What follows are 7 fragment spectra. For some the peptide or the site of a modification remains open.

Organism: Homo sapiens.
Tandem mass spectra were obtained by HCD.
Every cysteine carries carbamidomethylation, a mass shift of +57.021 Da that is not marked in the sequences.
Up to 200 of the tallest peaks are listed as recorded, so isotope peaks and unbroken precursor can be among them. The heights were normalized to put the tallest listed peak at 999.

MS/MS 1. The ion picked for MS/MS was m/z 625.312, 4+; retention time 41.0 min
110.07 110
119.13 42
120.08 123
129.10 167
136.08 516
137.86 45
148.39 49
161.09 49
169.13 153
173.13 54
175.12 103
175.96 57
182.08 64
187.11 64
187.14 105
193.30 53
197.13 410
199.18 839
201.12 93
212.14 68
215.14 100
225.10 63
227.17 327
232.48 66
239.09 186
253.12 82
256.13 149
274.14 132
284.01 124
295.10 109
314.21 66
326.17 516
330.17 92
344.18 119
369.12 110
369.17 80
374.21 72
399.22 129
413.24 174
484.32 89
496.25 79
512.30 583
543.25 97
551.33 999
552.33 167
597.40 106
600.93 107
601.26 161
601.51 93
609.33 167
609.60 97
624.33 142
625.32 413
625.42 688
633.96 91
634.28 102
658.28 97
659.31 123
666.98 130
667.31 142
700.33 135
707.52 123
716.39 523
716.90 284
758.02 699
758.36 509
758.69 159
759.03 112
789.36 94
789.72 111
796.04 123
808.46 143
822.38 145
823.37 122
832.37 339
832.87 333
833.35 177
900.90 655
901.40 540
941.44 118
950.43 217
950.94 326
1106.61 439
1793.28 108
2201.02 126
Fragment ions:
* 175.12 = y1
* 496.25 = y4
* 659.31 = y5
* 330.17 = y5^2
* 822.38 = y6
* 832.37 = y15^2
* 900.90 = y16^2
* 600.93 = y16^3
* 950.43 = y17^2
* 633.96 = y17^3
* 666.98 = y18^3
* 758.02 = y21^3
* 227.17 = b2
* 314.21 = b3
* 941.44 = y7-H2O
* 199.18 = a2
* 256.13 = internal SSV-H2O
* 274.14 = internal SSV
* 110.07 = imm. H
* 136.08 = imm. Y
* 601.26 = y16^3 M+1
* 667.31 = y18^3 M+1
* 758.36 = y21^3 M+1
* 758.69 = y21^3 M+2
* 759.03 = y21^3 M+3
* 832.87 = y15^2 M+1
* 901.40 = y16^2 M+1
Plausible peptides: {"LLSSVVVHSGISSESGHYYSYAR": "90%"}
Calculated mass: 2497.2238 Da; Observed mass: 2497.219 Da

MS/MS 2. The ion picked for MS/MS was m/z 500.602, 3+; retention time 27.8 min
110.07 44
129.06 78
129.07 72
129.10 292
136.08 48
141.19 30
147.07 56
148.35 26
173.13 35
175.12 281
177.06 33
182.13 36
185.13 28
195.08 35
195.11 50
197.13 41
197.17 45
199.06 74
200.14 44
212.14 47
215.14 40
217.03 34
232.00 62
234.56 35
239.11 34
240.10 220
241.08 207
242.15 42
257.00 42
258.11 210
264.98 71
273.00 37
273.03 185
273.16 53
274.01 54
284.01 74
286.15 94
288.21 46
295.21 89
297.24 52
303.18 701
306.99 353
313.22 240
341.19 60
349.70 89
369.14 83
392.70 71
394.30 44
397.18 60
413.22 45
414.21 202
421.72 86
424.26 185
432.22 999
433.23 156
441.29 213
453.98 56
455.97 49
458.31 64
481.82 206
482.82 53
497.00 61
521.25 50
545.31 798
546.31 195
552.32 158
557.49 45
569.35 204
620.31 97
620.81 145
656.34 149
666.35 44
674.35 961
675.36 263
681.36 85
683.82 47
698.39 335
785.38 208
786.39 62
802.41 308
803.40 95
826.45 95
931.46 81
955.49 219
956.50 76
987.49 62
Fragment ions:
* 175.12 = y1
* 303.18 = y2
* 432.22 = y3
* 545.31 = y4
* 273.16 = y4^2
* 674.35 = y5
* 802.41 = y6
* 931.46 = y7
* 200.14 = b2
* 313.22 = b3
* 441.29 = b4
* 569.35 = b5
* 698.39 = b6
* 349.70 = b6^2
* 826.45 = b7
* 955.49 = b8
* 286.15 = y2-NH3
* 414.21 = y3-H2O
* 656.34 = y5-H2O
* 785.38 = y6-NH3
* 392.70 = y6-H2O^2
* 521.25 = y8-H2O^2
* 182.13 = b2-H2O
* 295.21 = b3-H2O
* 424.26 = b4-NH3
* 212.14 = b4-H2O^2
* 552.32 = b5-NH3
* 681.36 = b6-NH3
* 341.19 = b6-NH3^2
* 185.13 = internal AL
* 240.10 = internal QE-H2O
* 242.15 = internal LQ
* 258.11 = internal QE
* 433.23 = y3 M+1
* 546.31 = y4 M+1
* 675.36 = y5 M+1
* 786.39 = y6-NH3 M+1
* 803.40 = y6 M+1
* 956.50 = b8 M+1
Plausible peptides: {"KALQQEQEIEQR": "99%"}
Calculated mass: 1498.7740 Da; Observed mass: 1498.784 Da

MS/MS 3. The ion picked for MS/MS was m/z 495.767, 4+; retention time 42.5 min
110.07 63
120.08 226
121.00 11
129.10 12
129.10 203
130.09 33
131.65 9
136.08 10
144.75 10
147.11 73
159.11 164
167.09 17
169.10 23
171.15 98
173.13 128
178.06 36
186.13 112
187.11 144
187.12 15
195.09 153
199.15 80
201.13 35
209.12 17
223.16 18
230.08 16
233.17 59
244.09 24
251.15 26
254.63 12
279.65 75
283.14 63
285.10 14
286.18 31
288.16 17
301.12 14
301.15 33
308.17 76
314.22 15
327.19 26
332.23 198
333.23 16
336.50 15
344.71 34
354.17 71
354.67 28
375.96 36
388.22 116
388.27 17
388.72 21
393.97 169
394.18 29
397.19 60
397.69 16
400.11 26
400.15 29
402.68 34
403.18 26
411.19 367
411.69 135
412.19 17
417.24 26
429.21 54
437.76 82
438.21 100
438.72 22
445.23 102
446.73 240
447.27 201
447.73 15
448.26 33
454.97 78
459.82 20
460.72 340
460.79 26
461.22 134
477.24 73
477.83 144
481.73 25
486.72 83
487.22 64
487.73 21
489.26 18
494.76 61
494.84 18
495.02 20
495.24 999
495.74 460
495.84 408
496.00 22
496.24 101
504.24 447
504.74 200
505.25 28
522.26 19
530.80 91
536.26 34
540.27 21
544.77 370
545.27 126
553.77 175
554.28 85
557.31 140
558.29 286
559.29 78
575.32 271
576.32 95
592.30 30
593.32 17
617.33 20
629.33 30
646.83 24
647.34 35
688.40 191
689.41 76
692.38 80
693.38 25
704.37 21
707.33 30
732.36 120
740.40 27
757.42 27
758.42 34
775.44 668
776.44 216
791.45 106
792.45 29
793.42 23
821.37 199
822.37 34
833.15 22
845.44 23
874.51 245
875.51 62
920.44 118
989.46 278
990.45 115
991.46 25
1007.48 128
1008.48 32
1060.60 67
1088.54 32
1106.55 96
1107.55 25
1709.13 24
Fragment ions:
* 147.11 = y1
* 332.23 = y3
* 575.32 = y5
* 288.16 = y5^2
* 688.40 = y6
* 344.71 = y6^2
* 775.44 = y7
* 388.22 = y7^2
* 874.51 = y8
* 437.76 = y8^2
* 1060.60 = y10
* 530.80 = y10^2
* 558.29 = y15^3
* 195.09 = b2
* 308.17 = b3
* 445.23 = b4
* 592.30 = b5
* 707.33 = b6
* 354.17 = b6^2
* 821.37 = b7
* 411.19 = b7^2
* 920.44 = b8
* 460.72 = b8^2
* 1007.48 = b9
* 504.24 = b9^2
* 336.50 = b9^3
* 1106.55 = b10
* 553.77 = b10^2
* 646.83 = b12^2
* 129.10 = y1-H2O
* 130.09 = y1-NH3
* 314.22 = y3-H2O
* 557.31 = y5-H2O
* 279.65 = y5-NH3^2
* 757.42 = y7-H2O
* 758.42 = y7-NH3
* 402.68 = b7-NH3^2
* 989.46 = b9-H2O
* 990.45 = b9-NH3
* 1088.54 = b10-H2O
* 544.77 = b10-H2O^2
* 167.09 = a2
* 417.24 = a4
* 159.11 = internal VS-CO
* 169.10 = internal VS-H2O
* 171.15 = internal VV-CO
* 173.13 = internal SL-CO
* 186.13 = internal GK
* 187.11 = internal VS
* 199.15 = internal VV
* 201.13 = internal SL
* 223.16 = internal HI-CO
* 230.08 = internal DN
* 244.09 = internal QD
* 251.15 = internal HI
* 283.14 = internal NVS-H2O
* 286.18 = internal VSV
* 301.15 = internal NVS
* 110.07 = imm. H
* 120.08 = imm. F
* 333.23 = y3 M+1
* 354.67 = b6^2 M+1
* 388.72 = y7^2 M+1
* 403.18 = b7-NH3^2 M+1
* 411.69 = b7^2 M+1
* 412.19 = b7^2 M+2
* 461.22 = b8^2 M+1
* 504.74 = b9^2 M+1
* 505.25 = b9^2 M+2
* 554.28 = b10^2 M+1
* 576.32 = y5 M+1
* 689.41 = y6 M+1
* 776.44 = y7 M+1
* 822.37 = b7 M+1
* 875.51 = y8 M+1
* 991.46 = b9-NH3 M+1
* 1008.48 = b9 M+1
* 1107.55 = b10 M+1
Plausible peptides: {"GHIHFDNVSVVSLQDGKK": "99%"}
Calculated mass: 1979.0225 Da; Observed mass: 1979.039 Da

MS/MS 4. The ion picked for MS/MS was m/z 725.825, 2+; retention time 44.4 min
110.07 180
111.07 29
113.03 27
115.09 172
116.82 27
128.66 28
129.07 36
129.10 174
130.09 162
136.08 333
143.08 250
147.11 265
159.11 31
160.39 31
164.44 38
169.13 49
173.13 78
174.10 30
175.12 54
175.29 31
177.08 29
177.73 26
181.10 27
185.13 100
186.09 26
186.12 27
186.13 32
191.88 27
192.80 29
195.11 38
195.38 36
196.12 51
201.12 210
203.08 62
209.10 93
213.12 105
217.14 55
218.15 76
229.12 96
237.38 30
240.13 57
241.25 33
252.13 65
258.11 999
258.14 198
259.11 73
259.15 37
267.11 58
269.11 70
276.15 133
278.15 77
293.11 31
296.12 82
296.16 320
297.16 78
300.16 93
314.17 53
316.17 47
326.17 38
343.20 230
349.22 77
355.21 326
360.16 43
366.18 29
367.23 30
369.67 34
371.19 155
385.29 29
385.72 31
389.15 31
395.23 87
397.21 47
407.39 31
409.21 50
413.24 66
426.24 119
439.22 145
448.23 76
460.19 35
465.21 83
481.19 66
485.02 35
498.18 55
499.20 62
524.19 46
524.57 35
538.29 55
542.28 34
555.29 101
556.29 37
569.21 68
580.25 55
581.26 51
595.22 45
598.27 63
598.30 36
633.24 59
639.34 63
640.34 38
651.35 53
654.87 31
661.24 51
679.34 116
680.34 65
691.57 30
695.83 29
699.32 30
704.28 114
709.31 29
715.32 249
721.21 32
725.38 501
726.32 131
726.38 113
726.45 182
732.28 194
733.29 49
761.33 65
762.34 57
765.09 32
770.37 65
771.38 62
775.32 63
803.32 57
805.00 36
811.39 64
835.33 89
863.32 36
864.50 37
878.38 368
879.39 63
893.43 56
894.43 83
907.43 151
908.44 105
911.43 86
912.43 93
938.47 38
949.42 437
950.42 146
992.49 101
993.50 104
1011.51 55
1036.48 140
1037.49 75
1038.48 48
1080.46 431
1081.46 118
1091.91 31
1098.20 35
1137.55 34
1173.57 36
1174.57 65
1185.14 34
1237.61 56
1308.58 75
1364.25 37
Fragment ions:
* 147.11 = y1
* 218.15 = y2
* 355.21 = y3
* 426.24 = y4
* 555.29 = y5
* 715.32 = y6
* 878.38 = y7
* 949.42 = y8
* 1080.46 = y9
* 143.08 = b2
* 258.11 = b3
* 371.19 = b4
* 129.10 = y1-H2O
* 130.09 = y1-NH3
* 201.12 = y2-NH3
* 115.09 = a2
* 343.20 = a4
* 203.08 = internal MA
* 209.10 = internal AH
* 229.12 = internal DL
* 300.16 = internal ADL
* 316.17 = internal LMA
* 360.16 = internal DLM
* 498.18 = internal CEAH
* 110.07 = imm. H
* 136.08 = imm. Y
* 111.07 = imm. H M+1
* 259.11 = b3 M+1
* 556.29 = y5 M+1
* 879.39 = y7 M+1
* 950.42 = y8 M+1
* 1081.46 = y9 M+1
Plausible peptides: {"AADLMAYCEAHAK": "99%"}
Calculated mass: 1449.6381 Da; Observed mass: 1449.635 Da

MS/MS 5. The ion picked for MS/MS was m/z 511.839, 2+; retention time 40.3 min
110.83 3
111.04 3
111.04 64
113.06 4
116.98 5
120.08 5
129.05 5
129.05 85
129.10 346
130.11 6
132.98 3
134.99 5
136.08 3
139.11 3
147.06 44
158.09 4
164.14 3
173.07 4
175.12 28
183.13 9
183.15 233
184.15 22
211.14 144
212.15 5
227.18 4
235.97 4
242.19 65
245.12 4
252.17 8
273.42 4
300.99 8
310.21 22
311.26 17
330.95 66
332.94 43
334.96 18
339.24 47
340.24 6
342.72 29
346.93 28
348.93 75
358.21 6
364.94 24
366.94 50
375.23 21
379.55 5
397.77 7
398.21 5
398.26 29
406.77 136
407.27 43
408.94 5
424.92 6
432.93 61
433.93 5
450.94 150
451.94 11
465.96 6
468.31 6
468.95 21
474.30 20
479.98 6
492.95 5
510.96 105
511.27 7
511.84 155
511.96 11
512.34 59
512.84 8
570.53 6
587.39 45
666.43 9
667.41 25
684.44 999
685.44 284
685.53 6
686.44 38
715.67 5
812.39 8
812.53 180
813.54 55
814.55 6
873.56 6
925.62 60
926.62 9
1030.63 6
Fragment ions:
* 175.12 = y1
* 375.23 = y3
* 474.30 = y4
* 587.39 = y5
* 684.44 = y6
* 342.72 = y6^2
* 812.53 = y7
* 406.77 = y7^2
* 925.62 = y8
* 211.14 = b2
* 339.24 = b3
* 158.09 = y1-NH3
* 245.12 = y2-NH3
* 358.21 = y3-NH3
* 666.43 = y6-H2O
* 667.41 = y6-NH3
* 397.77 = y7-H2O^2
* 398.26 = y7-NH3^2
* 183.15 = a2
* 511.84 = precursor^2
* 242.19 = internal LK
* 310.21 = internal PLV
* 184.15 = a2 M+1
* 212.15 = b2 M+1
* 340.24 = b3 M+1
* 407.27 = y7^2 M+1
* 512.34 = precursor^2 M+1
* 512.84 = precursor^2 M+2
* 685.44 = y6 M+1
* 686.44 = y6 M+2
* 813.54 = y7 M+1
* 926.62 = y8 M+1
Plausible peptides: {"PLKPLVLSR": "99%"}
Calculated mass: 1021.6648 Da; Observed mass: 1021.663 Da

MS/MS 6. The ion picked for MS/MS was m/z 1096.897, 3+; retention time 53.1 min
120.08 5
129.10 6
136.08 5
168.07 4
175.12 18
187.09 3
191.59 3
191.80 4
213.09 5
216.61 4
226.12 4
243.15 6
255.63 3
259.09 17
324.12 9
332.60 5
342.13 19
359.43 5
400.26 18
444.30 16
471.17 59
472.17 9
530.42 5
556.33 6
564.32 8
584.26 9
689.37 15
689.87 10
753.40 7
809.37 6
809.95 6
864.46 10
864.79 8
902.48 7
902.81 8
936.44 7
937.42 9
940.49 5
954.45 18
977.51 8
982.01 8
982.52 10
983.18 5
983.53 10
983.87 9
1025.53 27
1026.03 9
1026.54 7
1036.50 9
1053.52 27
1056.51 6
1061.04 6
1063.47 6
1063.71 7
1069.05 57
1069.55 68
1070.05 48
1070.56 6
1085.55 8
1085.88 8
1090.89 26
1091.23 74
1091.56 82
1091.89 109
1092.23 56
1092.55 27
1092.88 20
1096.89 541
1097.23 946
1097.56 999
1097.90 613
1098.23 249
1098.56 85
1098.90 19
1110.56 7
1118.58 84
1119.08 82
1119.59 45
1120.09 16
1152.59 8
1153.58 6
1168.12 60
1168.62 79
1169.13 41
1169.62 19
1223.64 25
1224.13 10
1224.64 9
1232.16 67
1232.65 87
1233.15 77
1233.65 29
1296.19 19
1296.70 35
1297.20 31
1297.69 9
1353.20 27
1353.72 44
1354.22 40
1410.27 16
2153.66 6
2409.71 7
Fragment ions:
* 175.12 = y1
* 444.30 = y3
* 400.26 = y6^2
* 564.32 = y9^2
* 689.37 = y11^2
* 753.40 = y12^2
* 809.95 = y13^2
* 982.01 = y16^2
* 1025.53 = y17^2
* 1069.05 = y18^2
* 1118.58 = y19^2
* 1168.12 = y20^2
* 1232.16 = y21^2
* 1296.19 = y22^2
* 1353.20 = y23^2
* 213.09 = b2
* 342.13 = b3
* 471.17 = b4
* 584.26 = b5
* 954.45 = b8
* 1053.52 = b9
* 1152.59 = b10
* 556.33 = y4-NH3
* 1223.64 = y21-NH3^2
* 324.12 = b3-H2O
* 809.37 = b7-NH3
* 936.44 = b8-H2O
* 937.42 = b8-NH3
* 1036.50 = b9-NH3
* 1090.89 = precursor-H2O^3
* 1091.23 = precursor-NH3^3
* 1096.89 = precursor^3
* 243.15 = internal NK
* 259.09 = internal EE
* 136.08 = imm. Y
* 472.17 = b4 M+1
* 689.87 = y11^2 M+1
* 1069.55 = y18^2 M+1
* 1070.05 = y18^2 M+2
* 1091.56 = precursor-NH3^3 M+1
* 1091.89 = precursor-NH3^3 M+2
* 1092.23 = precursor-NH3^3 M+3
* 1097.23 = precursor^3 M+1
* 1097.56 = precursor^3 M+2
* 1097.90 = precursor^3 M+3
* 1119.08 = y19^2 M+1
* 1119.59 = y19^2 M+2
* 1120.09 = y19^2 M+3
* 1153.58 = b10 M+1
* 1168.62 = y20^2 M+1
* 1169.13 = y20^2 M+2
* 1232.65 = y21^2 M+1
* 1233.15 = y21^2 M+2
* 1233.65 = y21^2 M+3
* 1296.70 = y22^2 M+1
* 1297.20 = y22^2 M+2
Plausible peptides: {"(-17.03)-QTEELNKQVVSSSEQLQSYQAEIIELRR": "99%"}
Calculated mass: 3287.6634 Da; Observed mass: 3287.669 Da

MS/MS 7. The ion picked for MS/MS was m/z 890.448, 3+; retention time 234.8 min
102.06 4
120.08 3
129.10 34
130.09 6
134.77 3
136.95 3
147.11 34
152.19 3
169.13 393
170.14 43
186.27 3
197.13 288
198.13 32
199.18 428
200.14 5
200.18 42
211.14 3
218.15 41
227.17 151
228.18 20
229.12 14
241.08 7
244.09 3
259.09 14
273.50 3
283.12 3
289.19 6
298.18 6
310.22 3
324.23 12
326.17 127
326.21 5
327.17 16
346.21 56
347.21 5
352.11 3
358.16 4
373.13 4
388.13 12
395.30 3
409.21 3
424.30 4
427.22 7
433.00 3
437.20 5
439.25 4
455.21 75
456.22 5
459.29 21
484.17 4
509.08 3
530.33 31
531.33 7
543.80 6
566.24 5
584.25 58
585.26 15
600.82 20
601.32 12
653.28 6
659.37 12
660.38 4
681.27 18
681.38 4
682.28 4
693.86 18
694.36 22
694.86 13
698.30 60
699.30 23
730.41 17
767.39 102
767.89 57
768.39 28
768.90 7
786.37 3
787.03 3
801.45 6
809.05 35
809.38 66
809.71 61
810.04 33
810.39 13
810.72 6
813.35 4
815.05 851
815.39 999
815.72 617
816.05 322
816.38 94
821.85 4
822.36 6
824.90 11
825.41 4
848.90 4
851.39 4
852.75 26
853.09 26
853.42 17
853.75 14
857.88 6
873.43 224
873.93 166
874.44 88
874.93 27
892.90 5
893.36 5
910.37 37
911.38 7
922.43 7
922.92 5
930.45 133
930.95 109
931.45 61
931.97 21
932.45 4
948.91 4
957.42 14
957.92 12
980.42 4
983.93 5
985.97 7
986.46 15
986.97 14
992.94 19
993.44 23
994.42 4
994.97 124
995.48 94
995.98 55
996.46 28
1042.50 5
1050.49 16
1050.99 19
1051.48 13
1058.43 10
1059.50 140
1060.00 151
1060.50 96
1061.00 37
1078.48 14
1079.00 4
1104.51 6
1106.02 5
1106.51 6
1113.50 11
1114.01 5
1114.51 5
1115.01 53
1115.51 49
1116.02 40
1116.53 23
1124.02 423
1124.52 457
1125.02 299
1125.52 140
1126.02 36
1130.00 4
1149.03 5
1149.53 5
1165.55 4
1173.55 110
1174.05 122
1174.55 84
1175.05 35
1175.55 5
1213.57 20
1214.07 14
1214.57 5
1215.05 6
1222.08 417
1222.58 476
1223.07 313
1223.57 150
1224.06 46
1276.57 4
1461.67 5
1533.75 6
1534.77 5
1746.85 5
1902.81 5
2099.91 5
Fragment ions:
* 147.11 = y1
* 218.15 = y2
* 289.19 = y3
* 346.21 = y4
* 459.29 = y5
* 530.33 = y6
* 659.37 = y7
* 730.41 = y8
* 801.45 = y9
* 600.82 = y12^2
* 693.86 = y13^2
* 767.39 = y14^2
* 824.90 = y15^2
* 873.43 = y16^2
* 930.45 = y17^2
* 994.97 = y18^2
* 1059.50 = y19^2
* 1124.02 = y20^2
* 1173.55 = y21^2
* 1222.08 = y22^2
* 815.05 = y22^3
* 852.75 = y23^3
* 227.17 = b2
* 324.23 = b3
* 681.38 = b6
* 1106.02 = b19^2
* 129.10 = y1-H2O
* 130.09 = y1-NH3
* 200.14 = y2-H2O
* 985.97 = y18-H2O^2
* 986.46 = y18-NH3^2
* 1050.49 = y19-H2O^2
* 1115.01 = y20-H2O^2
* 1213.57 = y22-NH3^2
* 199.18 = a2
* 169.13 = internal PV-CO
* 197.13 = internal PV
* 211.14 = internal IP
* 229.12 = internal VE
* 241.08 = internal EE-H2O
* 244.09 = internal EN
* 259.09 = internal EE
* 326.17 = internal PVE
* 358.16 = internal VEE
* 373.13 = internal EEN
* 388.13 = internal EEE
* 439.25 = internal IPVE
* 455.21 = internal PVEE
* 584.25 = internal PVEEE
* 698.30 = internal PVEEEN
* 102.06 = imm. E
* 120.08 = imm. F
* 170.14 = internal PV-CO M+1
* 198.13 = internal PV M+1
* 200.18 = a2 M+1
* 228.18 = b2 M+1
* 327.17 = internal PVE M+1
* 347.21 = y4 M+1
* 456.22 = internal PVEE M+1
* 531.33 = y6 M+1
* 585.26 = internal PVEEE M+1
* 601.32 = y12^2 M+1
* 699.30 = internal PVEEEN M+1
* 767.89 = y14^2 M+1
* 768.39 = y14^2 M+2
* 768.90 = y14^2 M+3
* 815.39 = y22^3 M+1
* 815.72 = y22^3 M+2
* 816.05 = y22^3 M+3
* 825.41 = y15^2 M+1
* 853.09 = y23^3 M+1
* 853.42 = y23^3 M+2
* 853.75 = y23^3 M+3
* 873.93 = y16^2 M+1
* 874.44 = y16^2 M+2
* 930.95 = y17^2 M+1
* 931.45 = y17^2 M+2
* 986.97 = y18-NH3^2 M+1
* 995.48 = y18^2 M+1
* 995.98 = y18^2 M+2
* 1050.99 = y19-H2O^2 M+1
* 1060.00 = y19^2 M+1
* 1060.50 = y19^2 M+2
* 1061.00 = y19^2 M+3
* 1115.51 = y20-H2O^2 M+1
* 1116.02 = y20-H2O^2 M+2
* 1116.53 = y20-H2O^2 M+3
* 1124.52 = y20^2 M+1
* 1125.02 = y20^2 M+2
* 1125.52 = y20^2 M+3
* 1174.05 = y21^2 M+1
* 1174.55 = y21^2 M+2
* 1175.05 = y21^2 M+3
* 1214.07 = y22-NH3^2 M+1
* 1214.57 = y22-NH3^2 M+2
* 1222.58 = y22^2 M+1
* 1223.07 = y22^2 M+2
* 1223.57 = y22^2 M+3
Plausible peptides: {"IIPVEEENPDFWN(+0.98)RQAAEALGAAK": "65%", "IIPVEEENPDFWNRQ(+0.98)AAEALGAAK": "35%"}
Same sequence; the site is what is uncertain.
Observed mass: 2668.322 Da